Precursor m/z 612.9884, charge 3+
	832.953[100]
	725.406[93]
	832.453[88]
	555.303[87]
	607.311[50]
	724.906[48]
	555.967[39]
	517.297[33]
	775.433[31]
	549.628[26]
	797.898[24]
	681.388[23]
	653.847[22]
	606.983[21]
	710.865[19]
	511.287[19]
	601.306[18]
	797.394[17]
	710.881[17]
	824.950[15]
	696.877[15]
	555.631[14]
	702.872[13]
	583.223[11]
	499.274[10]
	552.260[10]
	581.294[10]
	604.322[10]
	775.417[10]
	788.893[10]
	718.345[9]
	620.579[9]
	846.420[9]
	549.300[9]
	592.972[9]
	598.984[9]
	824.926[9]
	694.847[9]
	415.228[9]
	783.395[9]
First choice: [Acetyl]-MNTSFTRKSHTFLPK
Chance of being right: 0.90
Other possibilities: none
Mods: acetylation on the N-terminus
Elemental formula: C82H129N23O23S
Precursor mass error: +4.4 ppm
Cleavages seen: 6 of 14
Protein match: 2',3'-cyclic-nucleotide 3'-phosphodiesterase (Cnp, P16330)
Position in protein: 1-15
Protein's organism: Mus musculus
Precursor neutral mass: 1835.943 Da
Peak assignments: y14^2+i (832.953), y6-NH3 (725.406), y14^2 (832.453), y14^3 (555.303), prec-NH3^3 (607.311), y12^2 (724.906), y13^2 (775.433), b13^2+i (797.898), y11^2 (681.388), prec-H2O^3 (606.983), b13^2 (797.394), b13-NH3^2 (788.893), y7^2 (415.228)

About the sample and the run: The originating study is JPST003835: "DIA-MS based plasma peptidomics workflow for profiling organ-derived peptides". Source organism: Mus musculus. Experimental condition: material: cerebellum; extract: endogenous peptide extract. Peptides analyzed as is, no protease digest. The instrument used was timsTOF HT.